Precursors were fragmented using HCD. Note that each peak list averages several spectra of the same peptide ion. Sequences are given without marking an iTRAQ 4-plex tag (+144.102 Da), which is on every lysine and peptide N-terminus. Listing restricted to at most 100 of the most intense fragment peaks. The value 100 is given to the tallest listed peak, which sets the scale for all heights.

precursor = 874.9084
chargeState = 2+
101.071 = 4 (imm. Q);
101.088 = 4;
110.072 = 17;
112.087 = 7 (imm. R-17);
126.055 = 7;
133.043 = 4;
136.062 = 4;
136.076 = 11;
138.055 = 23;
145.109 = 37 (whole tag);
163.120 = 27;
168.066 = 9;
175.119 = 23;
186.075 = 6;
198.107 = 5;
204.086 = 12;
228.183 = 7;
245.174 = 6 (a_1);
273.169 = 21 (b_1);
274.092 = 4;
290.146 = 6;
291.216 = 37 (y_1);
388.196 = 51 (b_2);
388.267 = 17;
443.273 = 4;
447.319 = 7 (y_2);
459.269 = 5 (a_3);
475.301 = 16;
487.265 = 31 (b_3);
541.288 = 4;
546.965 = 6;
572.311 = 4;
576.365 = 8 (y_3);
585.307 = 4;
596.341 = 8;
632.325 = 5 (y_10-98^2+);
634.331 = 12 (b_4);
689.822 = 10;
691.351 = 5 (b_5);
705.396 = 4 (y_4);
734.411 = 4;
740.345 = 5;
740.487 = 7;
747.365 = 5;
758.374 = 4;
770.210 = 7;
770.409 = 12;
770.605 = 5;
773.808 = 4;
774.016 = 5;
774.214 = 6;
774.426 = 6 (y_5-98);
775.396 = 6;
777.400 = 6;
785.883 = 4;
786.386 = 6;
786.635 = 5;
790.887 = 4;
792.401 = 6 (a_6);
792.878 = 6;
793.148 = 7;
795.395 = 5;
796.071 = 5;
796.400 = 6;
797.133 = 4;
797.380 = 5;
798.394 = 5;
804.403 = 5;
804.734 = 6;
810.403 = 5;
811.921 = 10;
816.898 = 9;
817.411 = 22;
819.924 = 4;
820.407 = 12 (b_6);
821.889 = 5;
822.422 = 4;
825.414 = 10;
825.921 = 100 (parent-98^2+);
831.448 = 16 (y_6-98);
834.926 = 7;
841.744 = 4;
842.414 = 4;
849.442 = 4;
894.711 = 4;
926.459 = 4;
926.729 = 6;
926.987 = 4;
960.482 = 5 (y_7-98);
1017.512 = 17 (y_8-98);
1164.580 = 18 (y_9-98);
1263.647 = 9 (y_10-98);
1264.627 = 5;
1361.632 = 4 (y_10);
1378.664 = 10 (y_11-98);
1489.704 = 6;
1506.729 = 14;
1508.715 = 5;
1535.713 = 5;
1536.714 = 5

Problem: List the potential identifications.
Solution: QDVFGEGS(+79.97)EERK (prob. 99%)

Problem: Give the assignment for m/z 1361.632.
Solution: m/z 1361.632 is assigned as y_10, that is, the last 10 residues (VFGEGSEERK), charge 1+.